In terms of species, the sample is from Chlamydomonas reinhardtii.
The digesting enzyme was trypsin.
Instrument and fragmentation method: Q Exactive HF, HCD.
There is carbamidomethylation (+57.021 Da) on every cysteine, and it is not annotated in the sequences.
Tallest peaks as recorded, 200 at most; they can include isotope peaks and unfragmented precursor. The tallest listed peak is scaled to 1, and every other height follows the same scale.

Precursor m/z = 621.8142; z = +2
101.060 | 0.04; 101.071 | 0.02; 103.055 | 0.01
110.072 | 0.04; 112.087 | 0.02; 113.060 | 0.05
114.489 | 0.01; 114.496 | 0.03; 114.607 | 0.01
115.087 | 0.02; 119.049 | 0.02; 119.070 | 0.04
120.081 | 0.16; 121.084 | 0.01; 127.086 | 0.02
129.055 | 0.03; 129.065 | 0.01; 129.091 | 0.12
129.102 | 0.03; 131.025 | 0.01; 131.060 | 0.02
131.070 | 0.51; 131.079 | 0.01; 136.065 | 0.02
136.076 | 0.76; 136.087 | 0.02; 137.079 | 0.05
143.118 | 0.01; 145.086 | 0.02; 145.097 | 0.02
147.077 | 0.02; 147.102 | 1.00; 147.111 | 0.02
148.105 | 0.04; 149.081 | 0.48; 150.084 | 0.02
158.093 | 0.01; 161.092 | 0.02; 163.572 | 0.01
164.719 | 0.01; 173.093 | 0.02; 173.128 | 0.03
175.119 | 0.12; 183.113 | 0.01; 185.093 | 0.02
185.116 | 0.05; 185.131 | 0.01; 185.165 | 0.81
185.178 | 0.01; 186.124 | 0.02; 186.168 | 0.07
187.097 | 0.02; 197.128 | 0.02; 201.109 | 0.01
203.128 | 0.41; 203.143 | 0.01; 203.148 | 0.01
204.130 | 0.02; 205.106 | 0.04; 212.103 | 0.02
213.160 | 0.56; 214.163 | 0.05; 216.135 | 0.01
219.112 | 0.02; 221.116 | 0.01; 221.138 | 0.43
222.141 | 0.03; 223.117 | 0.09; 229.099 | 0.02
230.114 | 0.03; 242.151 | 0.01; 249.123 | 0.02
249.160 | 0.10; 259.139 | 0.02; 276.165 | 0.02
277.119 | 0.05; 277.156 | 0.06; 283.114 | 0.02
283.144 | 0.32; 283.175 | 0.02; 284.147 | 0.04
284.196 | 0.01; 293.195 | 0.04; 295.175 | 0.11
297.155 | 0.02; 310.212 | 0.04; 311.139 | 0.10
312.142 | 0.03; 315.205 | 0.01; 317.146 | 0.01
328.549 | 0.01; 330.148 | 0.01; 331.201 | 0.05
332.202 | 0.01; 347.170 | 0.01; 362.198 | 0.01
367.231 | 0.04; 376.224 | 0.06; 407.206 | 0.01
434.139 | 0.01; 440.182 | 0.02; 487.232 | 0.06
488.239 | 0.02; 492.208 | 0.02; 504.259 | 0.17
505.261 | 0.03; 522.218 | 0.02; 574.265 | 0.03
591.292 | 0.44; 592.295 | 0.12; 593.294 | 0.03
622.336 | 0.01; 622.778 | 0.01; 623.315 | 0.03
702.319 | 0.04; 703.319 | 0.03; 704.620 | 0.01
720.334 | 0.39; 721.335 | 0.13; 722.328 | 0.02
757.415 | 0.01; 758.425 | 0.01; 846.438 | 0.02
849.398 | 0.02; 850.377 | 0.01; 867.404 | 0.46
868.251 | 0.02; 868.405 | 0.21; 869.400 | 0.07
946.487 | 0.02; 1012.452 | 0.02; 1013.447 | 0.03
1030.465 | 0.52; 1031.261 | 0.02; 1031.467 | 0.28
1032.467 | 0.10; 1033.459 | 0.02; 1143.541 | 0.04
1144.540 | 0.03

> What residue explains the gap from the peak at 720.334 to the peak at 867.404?
The match is phenylalanine (F): gap 147.070, residue mass 147.068.

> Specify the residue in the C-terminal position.
The residue is arginine (R).

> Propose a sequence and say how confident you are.
#1 VLYFESPMTR (99%)

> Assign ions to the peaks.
{"175.119": "y1", "276.165": "y2", "407.206": "y3", "504.259": "y4", "591.292": "y5", "720.334": "y6", "867.404": "y7", "1030.465": "y8", "1143.541": "y9", "213.160": "b2", "376.224": "b3", "158.093": "y1-NH3", "259.139": "y2-NH3", "487.232": "y4-NH3", "574.265": "y5-NH3", "702.319": "y6-H2O", "849.398": "y7-H2O", "850.377": "y7-NH3", "1012.452": "y8-H2O", "1013.447": "y8-NH3", "185.165": "a2", "185.093": "internal SP", "229.099": "internal PM", "249.123": "internal FE-CO", "249.160": "internal LY-CO", "277.119": "internal FE", "277.156": "internal LY", "283.144": "internal YF-CO", "311.139": "internal YF", "330.148": "internal PMT", "440.182": "internal YFE", "112.087": "Imm-R-NH3", "120.081": "Imm-F", "136.076": "Imm-Y", "121.084": "Imm-F+i", "137.079": "Imm-Y+i", "186.168": "a2+i", "214.163": "b2+i", "284.147": "internal YF-CO+i", "312.142": "internal YF+i", "488.239": "y4-NH3+i", "505.261": "y4+i", "592.295": "y5+i", "593.294": "y5+2i", "703.319": "y6-H2O+i", "721.335": "y6+i", "868.405": "y7+i", "869.400": "y7+2i", "1031.467": "y8+i", "1032.467": "y8+2i", "1144.540": "y9+i"}

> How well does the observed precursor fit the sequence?
The calculated m/z comes out at 621.8130, for an error of +1.9 ppm.

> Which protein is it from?
MIR domain-containing protein (CHLRE_16g665450v5, A0A2K3CTW4), residues 340 to 349.

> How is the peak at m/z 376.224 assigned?
Assignment for m/z 376.224: b3, i.e. the first 3 residues (VLY), charge 1+.